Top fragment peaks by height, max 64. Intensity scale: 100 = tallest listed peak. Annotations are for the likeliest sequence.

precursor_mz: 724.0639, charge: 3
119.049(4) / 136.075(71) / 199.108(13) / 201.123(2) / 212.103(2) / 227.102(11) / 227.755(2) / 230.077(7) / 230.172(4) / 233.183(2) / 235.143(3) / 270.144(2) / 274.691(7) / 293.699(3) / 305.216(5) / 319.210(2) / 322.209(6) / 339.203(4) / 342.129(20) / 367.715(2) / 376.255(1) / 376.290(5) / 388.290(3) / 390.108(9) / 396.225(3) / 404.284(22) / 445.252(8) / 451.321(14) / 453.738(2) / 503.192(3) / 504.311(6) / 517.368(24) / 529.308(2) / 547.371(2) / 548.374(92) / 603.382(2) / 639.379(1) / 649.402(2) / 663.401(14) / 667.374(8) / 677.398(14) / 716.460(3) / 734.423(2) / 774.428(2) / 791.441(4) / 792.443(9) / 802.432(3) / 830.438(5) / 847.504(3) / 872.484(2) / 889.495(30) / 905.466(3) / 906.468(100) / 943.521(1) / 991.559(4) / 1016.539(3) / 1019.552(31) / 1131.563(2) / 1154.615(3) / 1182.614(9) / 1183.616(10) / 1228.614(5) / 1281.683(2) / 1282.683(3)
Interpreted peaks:
136.075,Imm-Y
199.108,internal PE-28
227.102,internal PE
230.077,internal GGD
274.691,y(2)^2
305.216,whole tag
342.129,internal PED
376.290,a(1)
390.108,internal C(+57.02)GGD
404.284,b(1)
445.252,y(5)^2
451.321,y(1)
517.368,b(2)
548.374,y(2)
649.402,a(3)
663.401,y(3)
677.398,b(3)
734.423,b(4)
774.428,y(4)-18
791.441,b(5)
792.443,y(4)
889.495,y(5)
906.468,b(6)
991.559,a(7)
1019.552,b(7)
1154.615,a(8)
1182.614,b(8)
1183.616,b(8) iso1
1281.683,b(9)
1282.683,b(9) iso1
Suggested sequence: (+304.21)-VLC(+57.02)GGDIYVPEDPK(+304.21) (confidence 99%)
PTMs: a TMTpro tag on the N-terminus, carbamidomethylation on C3 and a TMTpro tag on K14 | Elemental formula: C85[13C]14H158N18[15N]4O29S | Calculated monoisotopic mass: 2169.1637 Da | Protein: 4-trimethylaminobutyraldehyde dehydrogenase (ALDH9A1, P49189) | Taxon: Homo sapiens | Measured neutral mass: 2169.170 Da | Order not fixed by the main ion series: none

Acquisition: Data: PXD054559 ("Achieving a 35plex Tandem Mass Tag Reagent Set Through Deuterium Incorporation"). Species of origin: Homo sapiens. Sample conditions: material: cells. Digestion of the proteins employed trypsin. The experiment used HCD for fragmentation.